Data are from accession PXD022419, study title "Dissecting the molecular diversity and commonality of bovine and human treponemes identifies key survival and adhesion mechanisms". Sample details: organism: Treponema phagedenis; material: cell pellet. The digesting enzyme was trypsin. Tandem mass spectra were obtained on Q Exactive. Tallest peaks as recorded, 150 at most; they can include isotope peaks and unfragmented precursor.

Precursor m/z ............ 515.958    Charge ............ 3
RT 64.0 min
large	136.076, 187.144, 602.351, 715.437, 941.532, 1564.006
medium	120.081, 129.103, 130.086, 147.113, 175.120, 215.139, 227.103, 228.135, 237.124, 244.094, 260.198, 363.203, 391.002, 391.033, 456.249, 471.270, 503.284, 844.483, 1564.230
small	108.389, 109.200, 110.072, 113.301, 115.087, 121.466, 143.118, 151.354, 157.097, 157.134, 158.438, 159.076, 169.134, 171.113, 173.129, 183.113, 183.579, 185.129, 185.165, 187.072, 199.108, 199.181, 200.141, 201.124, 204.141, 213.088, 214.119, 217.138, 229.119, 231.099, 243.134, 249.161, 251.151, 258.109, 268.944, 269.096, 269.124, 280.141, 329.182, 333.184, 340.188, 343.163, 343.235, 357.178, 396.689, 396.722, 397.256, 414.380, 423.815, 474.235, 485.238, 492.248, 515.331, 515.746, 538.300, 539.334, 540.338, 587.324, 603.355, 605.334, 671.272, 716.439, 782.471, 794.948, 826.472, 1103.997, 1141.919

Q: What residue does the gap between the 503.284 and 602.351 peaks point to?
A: Between the peaks lies a gap of 99.067, matching valine (V), for which the residue mass is 99.068.

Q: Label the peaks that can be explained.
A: 129.103 -> y1-18; 130.086 -> y1-17; 136.076 -> immonium Y; 143.118 -> internal-IG-28; 147.113 -> y1; 171.113 -> internal-IG; 187.144 -> a2; 199.108 -> internal-PE-28; 214.119 -> internal-VN; 215.139 -> b2; 227.103 -> internal-PE; 228.135 -> internal-IGG; 243.134 -> internal-EL; 244.094 -> internal-NE; 260.198 -> y2; 340.188 -> internal-PEL; 343.163 -> internal-VNE; 357.178 -> internal-NEL; 456.249 -> internal-ELVN; 471.270 -> y8^2+; 503.284 -> y4; 587.324 -> b6-18; 602.351 -> y5; 603.355 -> y5 13C; 605.334 -> b6; 715.437 -> y6; 716.439 -> y6 13C; 826.472 -> y7-18; 844.483 -> y7; 941.532 -> y8

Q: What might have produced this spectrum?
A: TLIGGYPELVNELK, probability 99%

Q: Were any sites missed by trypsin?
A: No.

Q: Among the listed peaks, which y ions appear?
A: y1, y2, y4, y5, y6, y7 and y8.

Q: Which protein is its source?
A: Putative 5'-nucleotidase (TPHV1_50079, A0A0B7GVV9, Treponema phagedenis), residues 68 to 81 (other genes whose proteins hold it: 1).